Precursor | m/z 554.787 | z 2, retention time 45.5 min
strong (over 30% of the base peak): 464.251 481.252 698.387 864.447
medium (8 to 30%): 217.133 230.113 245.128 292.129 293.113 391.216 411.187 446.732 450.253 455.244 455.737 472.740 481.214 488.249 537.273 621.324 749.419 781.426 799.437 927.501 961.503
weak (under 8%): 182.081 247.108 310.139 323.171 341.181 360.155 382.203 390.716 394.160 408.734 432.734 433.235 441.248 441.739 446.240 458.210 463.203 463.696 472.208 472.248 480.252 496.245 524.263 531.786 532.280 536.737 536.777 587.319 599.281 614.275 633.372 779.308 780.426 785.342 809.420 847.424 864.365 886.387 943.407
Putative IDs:
- FPDKPITQY: 99%
Chemical formula: C53H77N11O15
Monoisotopic mass: 1107.5601 Da
Cleavages seen: 7 of 8
Residues whose order the peaks leave open: P5-I6
Ions assigned: y1 +Y = 182.081, y2 +Q = 310.139, y3 +T = 411.187, y5 +PI = 621.324, y6 +K = 749.419, y7 +D = 864.447, y8 +P = 961.503, y8(2+) = 481.252, b2 +FP = 245.128, b3 +D = 360.155, b4 +K = 488.249, b6 +PI = 698.387, b7 +T = 799.437, b8 +Q = 927.501, b8(2+) = 464.251, y2-H2O = 292.129, y2-NH3 = 293.113, y3-NH3 = 394.160, y7-NH3 = 847.424, y8-H2O(2+) = 472.248, y8-NH3(2+) = 472.740, b6-NH3(2+) = 341.181, b7-H2O = 781.426, b7-H2O(2+) = 391.216, b8-H2O(2+) = 455.244, b8-NH3(2+) = 455.737, a2 = 217.133, int. TQ = 230.113

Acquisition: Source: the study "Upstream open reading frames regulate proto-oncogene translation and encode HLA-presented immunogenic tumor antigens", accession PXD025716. The sample was taken from Homo sapiens. Experimental condition: material: CD34-enriched hematopoietic progenitor cells from mobilized blood; clinical group: benign (no hematological malignancy); extract: HLA class I peptides (W6/32 immunoaffinity); method: nano-LC-MS/MS, Orbitrap Fusion Lumos, CID, positive. The workflow contained no protease digestion step. Note that fragmentation was by CID.